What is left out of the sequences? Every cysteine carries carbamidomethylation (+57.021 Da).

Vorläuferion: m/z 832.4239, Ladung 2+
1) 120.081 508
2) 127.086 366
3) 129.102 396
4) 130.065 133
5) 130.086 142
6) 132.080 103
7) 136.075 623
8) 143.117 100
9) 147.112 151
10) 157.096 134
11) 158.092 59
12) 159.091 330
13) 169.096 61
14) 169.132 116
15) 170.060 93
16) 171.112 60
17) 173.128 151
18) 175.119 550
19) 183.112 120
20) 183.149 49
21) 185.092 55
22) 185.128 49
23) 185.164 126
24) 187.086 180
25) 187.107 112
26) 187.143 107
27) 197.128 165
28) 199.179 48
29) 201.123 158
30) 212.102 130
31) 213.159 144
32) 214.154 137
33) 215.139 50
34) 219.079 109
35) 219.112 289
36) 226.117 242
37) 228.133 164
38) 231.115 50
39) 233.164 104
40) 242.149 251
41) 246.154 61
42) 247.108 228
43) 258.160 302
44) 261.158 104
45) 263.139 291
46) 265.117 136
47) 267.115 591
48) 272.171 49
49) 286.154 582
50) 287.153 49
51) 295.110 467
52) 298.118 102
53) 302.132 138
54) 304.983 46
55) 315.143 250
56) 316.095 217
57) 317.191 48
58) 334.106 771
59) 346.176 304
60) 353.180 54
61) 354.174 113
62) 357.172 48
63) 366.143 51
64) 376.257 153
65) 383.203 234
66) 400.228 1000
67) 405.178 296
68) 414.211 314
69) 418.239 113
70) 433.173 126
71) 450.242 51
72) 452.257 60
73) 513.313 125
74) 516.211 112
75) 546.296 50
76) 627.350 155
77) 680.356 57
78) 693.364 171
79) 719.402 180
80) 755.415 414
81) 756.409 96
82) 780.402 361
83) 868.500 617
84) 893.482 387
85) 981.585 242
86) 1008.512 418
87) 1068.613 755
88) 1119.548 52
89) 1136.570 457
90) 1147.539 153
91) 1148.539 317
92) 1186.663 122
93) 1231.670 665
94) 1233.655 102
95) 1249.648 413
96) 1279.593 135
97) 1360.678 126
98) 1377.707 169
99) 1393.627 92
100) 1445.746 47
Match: MSDVYSILQNIPQR
Estimated confidence: confident
Formula: C72H118N20O23S; Monoisotopic mass: 1662.8399 Da; Precursor mass error: -4.0 ppm; Bonds covered: 11 of 13; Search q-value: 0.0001; From protein: Exostosin-2 (Ext2, P70428); Location: 370-383; Precursor neutral mass: 1662.833 Da
Ions assigned: Y immonium = 136.075; y1-NH3 = 158.092; y1 = 175.119; b2 = 219.079; y2-NH3 = 286.154; int(SDV) = 302.132; b3-H2O = 316.095; b3 = 334.106; y3-NH3 = 383.203; y3 = 400.228; a4 = 405.178; b4 = 433.173; y4 = 513.313; y5 = 627.350; y6 = 755.415; y7 = 868.500; y8 = 981.585; y9 = 1068.613; y10 = 1231.670

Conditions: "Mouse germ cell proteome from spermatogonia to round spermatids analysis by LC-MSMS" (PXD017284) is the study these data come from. Source organism: Mus musculus. Cleavage enzyme: trypsin. The instrument was Q Exactive HF, and the fragmentation method was HCD.